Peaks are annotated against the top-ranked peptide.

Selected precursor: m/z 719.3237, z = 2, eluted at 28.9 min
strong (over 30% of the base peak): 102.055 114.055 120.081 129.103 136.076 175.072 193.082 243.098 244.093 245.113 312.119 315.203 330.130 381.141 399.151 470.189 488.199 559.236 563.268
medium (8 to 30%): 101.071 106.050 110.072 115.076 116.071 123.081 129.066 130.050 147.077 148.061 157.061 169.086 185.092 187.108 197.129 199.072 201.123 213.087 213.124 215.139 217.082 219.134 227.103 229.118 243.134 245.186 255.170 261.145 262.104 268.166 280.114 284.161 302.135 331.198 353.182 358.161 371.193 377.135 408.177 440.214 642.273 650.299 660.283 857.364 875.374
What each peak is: 106.050 y1 +S, 193.082 y2 +S, 280.114 y3 +S, 563.268 y6 +PSV, 650.299 y7 +S, 114.055 b1 +(ac)-A, 243.098 b2 +E, 330.130 b3 +S, 488.199 b5 +SA, 559.236 b6 +A, 660.283 b7 +T, 875.374 b9 +QS, 175.072 y2-H2O, 262.104 y3-H2O, 312.119 b3-H2O, 399.151 b4-H2O, 470.189 b5-H2O, 642.273 b7-H2O, 857.364 b9-H2O, 302.135 a3, 185.092 internal-SP, 187.108 internal-SV, 199.072 internal-ES-H2O, 217.082 internal-ES, 284.161 internal-PSV, 371.193 internal-SPSV, 101.071 imm. Q, 102.055 imm. E
Sequence: (ac)-AESSAATQSPSVSSS
Estimated confidence: firm, 99%
Formula: C56H92N16O28; Theoretical neutral mass: 1436.6267 Da; Mass error: +4.3 ppm; Bond coverage: 11 of 14; Protein's organism: Mus musculus; Measured neutral mass: 1436.633 Da; Order not shown by the fragments: S4-A5, P10-V12

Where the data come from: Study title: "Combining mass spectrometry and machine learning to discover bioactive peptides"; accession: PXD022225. Sample organism: Mus musculus. Protease treatment was omitted before the peptides were measured. Ion dissociation was performed by HCD.